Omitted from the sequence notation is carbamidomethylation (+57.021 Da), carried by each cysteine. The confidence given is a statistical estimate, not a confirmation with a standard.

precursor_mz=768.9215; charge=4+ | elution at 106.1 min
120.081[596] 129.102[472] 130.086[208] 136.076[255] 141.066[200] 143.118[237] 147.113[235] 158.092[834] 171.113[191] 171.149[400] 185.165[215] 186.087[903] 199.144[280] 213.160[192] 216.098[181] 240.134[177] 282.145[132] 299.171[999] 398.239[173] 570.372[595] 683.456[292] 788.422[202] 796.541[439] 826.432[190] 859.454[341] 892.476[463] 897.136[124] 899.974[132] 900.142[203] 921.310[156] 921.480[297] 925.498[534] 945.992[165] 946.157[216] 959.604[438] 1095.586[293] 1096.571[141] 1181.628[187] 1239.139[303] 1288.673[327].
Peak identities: 299.171 -> b3+, 186.087 -> b2+, 158.092 -> a2+, 120.081 -> F immonium, 570.372 -> y5+, 925.498 -> y23+++, 129.102 -> y1-H2O+, 892.476 -> y22+++, 796.541 -> y7+, 959.604 -> y8+, 171.149 -> int VV-CO, 859.454 -> y21+++, 1288.673 -> y21++, 1239.139 -> y20++, 1095.586 -> y17++, 683.456 -> y6+, 199.144 -> int VV, 136.076 -> Y immonium, 143.118 -> int LG-CO, 147.113 -> y1+, 185.165 -> int IV-CO, 130.086 -> y1-NH3+, 213.160 -> int IV, 171.113 -> int LG, 826.432 -> y20+++, 1181.628 -> y19++, 398.239 -> b4+, 282.145 -> b3-NH3+
Interpretation: NAIVVVDATPFRQWYESHYLLPLGRK
Chance of being right: 0.90
Could also be: nothing close
Molecular formula: C144H218N38O37
Precursor error: +7.3 ppm
Matched intensity: 83%
Backbone bonds with an ion: 12 of 25
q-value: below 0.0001
Order not shown by the fragments: N1-A2, A8-T9, P10-H18, P22-R25

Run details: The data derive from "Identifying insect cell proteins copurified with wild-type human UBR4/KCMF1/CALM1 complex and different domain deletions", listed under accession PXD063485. Sample organism: Trichoplusia ni. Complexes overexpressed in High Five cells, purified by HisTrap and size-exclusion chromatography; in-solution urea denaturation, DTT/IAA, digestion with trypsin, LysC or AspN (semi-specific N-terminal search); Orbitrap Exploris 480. Sample conditions: strain: High Five cells; material: purified recombinant human UBR4/KCMF1/CALM1 complex with copurified insect proteins; extract: HisTrap affinity and size-exclusion purification. The digesting enzyme was trypsin. Setup: Orbitrap Exploris 480, HCD.